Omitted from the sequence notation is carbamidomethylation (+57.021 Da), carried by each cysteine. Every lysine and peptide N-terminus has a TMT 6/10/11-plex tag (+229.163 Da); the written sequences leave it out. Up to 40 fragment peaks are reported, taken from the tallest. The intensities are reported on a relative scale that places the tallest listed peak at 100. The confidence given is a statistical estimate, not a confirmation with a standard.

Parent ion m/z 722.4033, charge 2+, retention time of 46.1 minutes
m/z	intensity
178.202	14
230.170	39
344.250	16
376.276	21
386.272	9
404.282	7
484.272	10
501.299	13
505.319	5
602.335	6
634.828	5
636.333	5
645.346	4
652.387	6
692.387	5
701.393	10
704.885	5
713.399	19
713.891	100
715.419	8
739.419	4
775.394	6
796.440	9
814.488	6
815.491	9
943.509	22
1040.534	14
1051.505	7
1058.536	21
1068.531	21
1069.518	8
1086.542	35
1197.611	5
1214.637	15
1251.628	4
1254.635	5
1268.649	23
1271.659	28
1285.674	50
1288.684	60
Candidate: RDFGSFEK [very high, 99%]
Explained intensity: 50%
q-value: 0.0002
Source protein: Superoxide dismutase [Mn], mitochondrial (Sod2, P09671)
Position in protein: 123-130
Neutral mass: 1442.792 Da
Order taken from the database: none
What each peak is: 230.17 = intact tag, 376.28 = y1, 386.27 = b1, 484.27 = b2-NH3, 501.30 = b2, 505.32 = y2, 652.39 = y3, 713.40 = p-H2O^2, 713.89 = p-NH3^2, 739.42 = y4, 775.39 = b5-NH3, 796.44 = y5, 943.51 = y6, 1040.53 = y7-H2O, 1051.51 = b7-NH3, 1058.54 = y7, 1068.53 = b7

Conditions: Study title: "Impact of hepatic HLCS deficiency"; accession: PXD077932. Sample species: Mus musculus. Recorded for this sample: run type: fraction series; material: liver; genotype: Hlcs floxed; time: 24 h fasted; tmt mix: eGFP-injected control and iCre-injected Hlcs liver knockout; fraction: 5. The digesting enzyme was trypsin. The fragmentation method was HCD, and the measurements were made on Orbitrap Fusion Lumos.